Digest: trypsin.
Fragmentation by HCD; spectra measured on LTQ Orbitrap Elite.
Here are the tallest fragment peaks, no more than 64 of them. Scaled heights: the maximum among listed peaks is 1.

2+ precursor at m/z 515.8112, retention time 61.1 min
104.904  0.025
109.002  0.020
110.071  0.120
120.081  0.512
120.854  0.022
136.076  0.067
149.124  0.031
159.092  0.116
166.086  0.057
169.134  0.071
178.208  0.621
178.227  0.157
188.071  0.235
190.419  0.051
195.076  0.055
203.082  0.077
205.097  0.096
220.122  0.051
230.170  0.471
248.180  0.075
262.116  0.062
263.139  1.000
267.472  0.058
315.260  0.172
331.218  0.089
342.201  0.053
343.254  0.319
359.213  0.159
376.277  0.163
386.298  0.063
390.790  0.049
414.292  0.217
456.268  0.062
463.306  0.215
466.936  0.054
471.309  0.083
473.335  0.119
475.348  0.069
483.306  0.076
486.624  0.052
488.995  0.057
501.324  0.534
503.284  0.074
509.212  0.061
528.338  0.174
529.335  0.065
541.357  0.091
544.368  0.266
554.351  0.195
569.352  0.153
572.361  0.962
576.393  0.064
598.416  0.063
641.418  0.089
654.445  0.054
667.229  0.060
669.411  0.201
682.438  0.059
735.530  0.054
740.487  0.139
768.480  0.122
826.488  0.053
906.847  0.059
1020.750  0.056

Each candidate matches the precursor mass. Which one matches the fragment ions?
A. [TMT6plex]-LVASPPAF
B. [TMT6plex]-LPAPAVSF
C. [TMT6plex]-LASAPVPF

Best fit: C

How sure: 0.99
What each peak is: 263.14 y(2), 572.36 b(4), 501.32 b(3), 120.08 F immonium, 230.17 cleaved tag, 343.25 b(1), 544.37 a(4), 414.29 b(2), 669.41 b(5), 554.35 b(4)-H2O, 315.26 a(1), 740.49 a(6), 768.48 b(6), 641.42 a(5), 386.30 a(2), 166.09 y(1)